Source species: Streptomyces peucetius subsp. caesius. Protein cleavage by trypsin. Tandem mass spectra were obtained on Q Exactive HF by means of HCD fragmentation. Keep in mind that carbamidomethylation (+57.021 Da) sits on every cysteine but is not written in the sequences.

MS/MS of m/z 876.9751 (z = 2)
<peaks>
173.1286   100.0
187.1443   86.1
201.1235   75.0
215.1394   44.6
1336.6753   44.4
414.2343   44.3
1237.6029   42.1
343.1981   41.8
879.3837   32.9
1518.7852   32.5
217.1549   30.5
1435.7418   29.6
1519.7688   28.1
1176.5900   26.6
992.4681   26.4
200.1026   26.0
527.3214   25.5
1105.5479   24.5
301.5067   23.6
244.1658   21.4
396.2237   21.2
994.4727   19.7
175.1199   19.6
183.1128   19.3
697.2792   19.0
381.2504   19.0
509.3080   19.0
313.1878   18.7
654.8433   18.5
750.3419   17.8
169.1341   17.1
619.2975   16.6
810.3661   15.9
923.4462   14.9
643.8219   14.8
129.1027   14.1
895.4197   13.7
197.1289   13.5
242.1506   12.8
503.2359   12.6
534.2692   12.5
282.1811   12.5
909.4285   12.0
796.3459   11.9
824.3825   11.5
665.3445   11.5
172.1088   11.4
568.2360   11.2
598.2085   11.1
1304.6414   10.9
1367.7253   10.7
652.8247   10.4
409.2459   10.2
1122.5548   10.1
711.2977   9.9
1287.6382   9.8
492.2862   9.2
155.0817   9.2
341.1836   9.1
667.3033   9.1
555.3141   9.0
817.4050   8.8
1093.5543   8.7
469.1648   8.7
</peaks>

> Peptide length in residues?
16 residues in total.

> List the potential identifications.
  TLQALLESEHDVVTVV (confidence 99%)

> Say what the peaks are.
a2 187.14
b2-H2O 197.13
b2 215.14
y2 217.15
internal LQA 313.19
b3 343.20
b4-H2O 396.22
b4 414.23
internal SEHD 469.16
b5-H2O 509.31
b5 527.32
b10-NH3 1105.55
b11 1237.60
b12 1336.68
b13 1435.74
b14-H2O 1518.79
b14-NH3 1519.77

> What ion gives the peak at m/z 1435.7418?
mz=1435.7418; ion=b13; description=the first 13 residues (TLQALLESEHDVV), charge 1+